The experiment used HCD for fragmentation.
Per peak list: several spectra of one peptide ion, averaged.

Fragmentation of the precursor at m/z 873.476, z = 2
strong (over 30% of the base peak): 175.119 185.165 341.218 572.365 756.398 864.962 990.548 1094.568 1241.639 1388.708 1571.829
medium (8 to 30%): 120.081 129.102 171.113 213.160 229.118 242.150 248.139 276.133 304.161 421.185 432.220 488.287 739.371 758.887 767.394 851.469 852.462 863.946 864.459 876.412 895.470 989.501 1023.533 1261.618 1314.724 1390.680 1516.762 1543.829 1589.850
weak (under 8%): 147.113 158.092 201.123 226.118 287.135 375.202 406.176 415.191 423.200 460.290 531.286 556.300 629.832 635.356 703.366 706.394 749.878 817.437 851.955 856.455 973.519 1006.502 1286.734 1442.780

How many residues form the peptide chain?
It has 14 residues.

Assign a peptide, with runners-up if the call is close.
IVQFFAQRPQVQER, 99%

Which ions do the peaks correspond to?
175.119 [y1], 304.161 [y2], 432.220 [y3], 531.286 [y4], 756.398 [y6], 556.300 [y9++], 629.832 [y10++], 703.366 [y11++], 767.394 [y12++], 213.160 [b2], 341.218 [b3], 488.287 [b4], 635.356 [b5], 706.394 [b6], 990.548 [b8], 1314.724 [b11], 1442.780 [b12], 1571.829 [b13], 158.092 [y1-NH3], 287.135 [y2-NH3], 415.191 [y3-NH3], 739.371 [y6-NH3], 895.470 [y7-NH3], 1023.533 [y8-NH3], 1094.568 [y9-NH3], 1241.639 [y10-NH3], 1388.708 [y11-NH3], 1516.762 [y12-NH3], 758.887 [y12-NH3++], 973.519 [b8-NH3], 185.165 [a2], 460.290 [a4], 1286.734 [a11], 1543.829 [a13], 864.459 [parent-H2O++], 864.962 [parent-NH3++], 226.118 [internal PQ], 248.139 [internal QF-CO], 276.133 [internal QF], 375.202 [internal VQF], 423.200 [internal QFF], 120.081 [F immonium]